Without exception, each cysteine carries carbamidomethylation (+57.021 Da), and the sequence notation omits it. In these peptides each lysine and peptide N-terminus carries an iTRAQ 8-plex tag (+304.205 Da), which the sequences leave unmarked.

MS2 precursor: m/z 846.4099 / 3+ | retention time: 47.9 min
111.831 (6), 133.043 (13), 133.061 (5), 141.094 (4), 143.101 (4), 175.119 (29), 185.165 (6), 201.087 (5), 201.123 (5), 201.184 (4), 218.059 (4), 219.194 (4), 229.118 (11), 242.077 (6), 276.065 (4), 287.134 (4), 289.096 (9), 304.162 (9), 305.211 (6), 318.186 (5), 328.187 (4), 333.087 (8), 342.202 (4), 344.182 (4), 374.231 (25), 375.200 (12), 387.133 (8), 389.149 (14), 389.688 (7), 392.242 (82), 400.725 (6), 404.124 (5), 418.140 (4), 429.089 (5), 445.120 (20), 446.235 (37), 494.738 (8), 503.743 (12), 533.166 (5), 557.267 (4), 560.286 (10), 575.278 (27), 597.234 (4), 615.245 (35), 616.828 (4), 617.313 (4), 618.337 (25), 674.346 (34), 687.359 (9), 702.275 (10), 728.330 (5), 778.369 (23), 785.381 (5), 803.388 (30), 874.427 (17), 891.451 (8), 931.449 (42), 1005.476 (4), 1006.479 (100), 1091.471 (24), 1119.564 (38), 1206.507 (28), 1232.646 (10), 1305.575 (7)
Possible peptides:
  SPECLDLLVDCGAEVEAAER - 0.99
Mods: only the fixed ones
Precursor error: -0.5 ppm
Intensity explained: 80%
From protein: Nuclear factor NF-kappa-B p100 subunit (Nfkb2, A0A8I6G6F3)
Protein positions: 615-634
Residues whose order the peaks leave open: P2-E3
Marked peaks:
- 175.12: y1
- 304.16: y2
- 375.20: y3
- 446.24: y4
- 575.28: y5
- 674.35: y6
- 803.39: y7
- 874.43: y8
- 931.45: y9
- 1091.47: y10
- 1206.51: y11
- 1305.58: y12
- 392.24: b1
- 618.34: b3
- 778.37: b4
- 891.45: b5
- 1006.48: b6
- 1119.56: b7
- 1232.65: b8
- 287.13: y2-NH3
- 557.27: y5-H2O
- 785.38: y7-H2O
- 201.09: internal-AE
- 201.12: internal-LD-CO
- 218.06: internal-CG
- 229.12: internal-LD
- 276.07: internal-DC
- 289.10: internal-CGA
- 328.19: internal-LVD
- 333.09: internal-DCG
- 342.20: internal-LDL
- 387.13: internal-PEC
- 389.15: internal-CLD
- 404.12: internal-DCGA
- 418.14: internal-CGAE
- 615.25: internal-PECLD
- 728.33: internal-PECLDL
- 133.04: immonium C(cam)
- 305.21: tag ion

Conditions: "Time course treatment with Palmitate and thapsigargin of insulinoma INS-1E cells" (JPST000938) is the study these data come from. The sample was obtained from Rattus rattus. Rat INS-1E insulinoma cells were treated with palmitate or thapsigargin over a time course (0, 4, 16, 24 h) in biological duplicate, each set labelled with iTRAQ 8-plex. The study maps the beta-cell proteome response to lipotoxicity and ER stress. Recorded for this sample: material: INS-1E insulinoma cells; strain: INS-1E. Protease for the digest: trypsin. The fragmentation method was HCD, and the measurements were made on LTQ Orbitrap Velos.